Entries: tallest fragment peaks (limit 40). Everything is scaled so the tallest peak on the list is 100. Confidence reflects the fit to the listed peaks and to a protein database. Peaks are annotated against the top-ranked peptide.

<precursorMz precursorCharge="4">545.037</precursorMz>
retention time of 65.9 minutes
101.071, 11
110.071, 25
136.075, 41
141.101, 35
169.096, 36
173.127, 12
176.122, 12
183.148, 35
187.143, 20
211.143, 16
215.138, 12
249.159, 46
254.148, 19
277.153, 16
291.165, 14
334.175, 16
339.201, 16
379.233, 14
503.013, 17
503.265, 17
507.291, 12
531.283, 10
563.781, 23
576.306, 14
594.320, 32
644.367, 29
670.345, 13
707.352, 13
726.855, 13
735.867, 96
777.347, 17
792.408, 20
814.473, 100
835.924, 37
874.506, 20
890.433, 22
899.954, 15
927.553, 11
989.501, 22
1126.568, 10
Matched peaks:
imm. Q 101.07
imm. H 110.07
a2 141.10
b2 169.10
internal-PI-CO 183.15
internal-PI 211.14
y3 291.17
internal-PIQ 339.20
b4 379.23
y19(4+) 503.01
y19(4+) isotope 503.27
b5 507.29
y10(2+) 563.78
b6-H2O 576.31
b6 594.32
y19(3+) 670.35
y13(2+) 707.35
y14-H2O(2+) 726.86
y14(2+) 735.87
y7 777.35
y15(2+) 792.41
y16(2+) 835.92
y8 890.43
y17(2+) 899.95
y9 989.50
y10 1126.57
Peptide: PAPIQSIGSSLHVLFHSDGSK [99%]
Modified residues: none
Calculated mass: 2176.1277 Da
Bond coverage: 11 of 20
From protein: Inactive serine protease PAMR1 (PAMR1, Q6UXH9)
Protein positions: 204-224
Organism: Homo sapiens

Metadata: Organism of origin: Homo sapiens. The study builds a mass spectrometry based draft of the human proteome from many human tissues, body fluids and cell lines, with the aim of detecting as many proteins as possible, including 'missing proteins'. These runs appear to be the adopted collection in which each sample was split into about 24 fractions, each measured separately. The digesting enzyme was trypsin. Method used for fragmentation: HCD.